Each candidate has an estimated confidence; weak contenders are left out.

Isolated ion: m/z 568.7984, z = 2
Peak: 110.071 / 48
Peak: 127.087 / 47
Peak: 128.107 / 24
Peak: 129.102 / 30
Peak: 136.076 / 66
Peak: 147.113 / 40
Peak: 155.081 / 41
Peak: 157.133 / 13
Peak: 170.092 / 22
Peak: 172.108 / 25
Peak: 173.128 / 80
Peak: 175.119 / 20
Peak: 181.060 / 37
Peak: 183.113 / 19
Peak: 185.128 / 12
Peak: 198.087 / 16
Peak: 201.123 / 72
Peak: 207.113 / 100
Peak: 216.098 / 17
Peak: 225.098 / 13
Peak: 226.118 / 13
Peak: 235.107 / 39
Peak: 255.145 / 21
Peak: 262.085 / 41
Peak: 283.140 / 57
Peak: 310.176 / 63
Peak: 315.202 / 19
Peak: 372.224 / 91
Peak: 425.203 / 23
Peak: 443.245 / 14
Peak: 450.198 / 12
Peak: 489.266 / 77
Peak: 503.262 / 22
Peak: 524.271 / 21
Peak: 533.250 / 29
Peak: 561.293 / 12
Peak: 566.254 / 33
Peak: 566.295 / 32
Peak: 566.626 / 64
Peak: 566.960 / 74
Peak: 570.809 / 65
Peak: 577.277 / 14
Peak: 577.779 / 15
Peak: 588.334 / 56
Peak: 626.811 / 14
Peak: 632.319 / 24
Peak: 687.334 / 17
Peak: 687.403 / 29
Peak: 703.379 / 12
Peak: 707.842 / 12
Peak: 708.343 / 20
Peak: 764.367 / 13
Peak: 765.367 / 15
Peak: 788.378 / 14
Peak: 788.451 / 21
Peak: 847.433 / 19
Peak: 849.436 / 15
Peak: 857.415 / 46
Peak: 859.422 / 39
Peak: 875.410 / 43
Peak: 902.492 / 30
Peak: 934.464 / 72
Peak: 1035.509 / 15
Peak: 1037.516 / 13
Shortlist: {"AYNTVVPTSGK": "99%"}
Modifications: none
Theoretical neutral mass: 1135.5873 Da
Error: -4.5 ppm
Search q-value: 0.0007
Precursor neutral mass: 1135.582 Da
Stretches of unproven order: A1-Y2, P7-G10
Peak assignments: 147.113 (y1), 489.266 (y5), 588.334 (y6), 687.403 (y7), 788.451 (y8), 902.492 (y9), 235.107 (b2), 450.198 (b4), 129.102 (y1-H2O), 524.271 (y10-H2O^2), 207.113 (a2), 136.076 (imm. Y)
Probably co-isolated: VTSGSSLMPQK, charge 2, m/z 567.80; its peaks: 201.123 (b2), 372.224 (y3), 503.262 (y4), 703.379 (y6), 847.433 (y8), 934.464 (y9), 1035.509 (y10)

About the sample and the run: The protein sample was treated with trypsin for digestion. For these measurements the instrument was Orbitrap Fusion and fragmentation was done by HCD.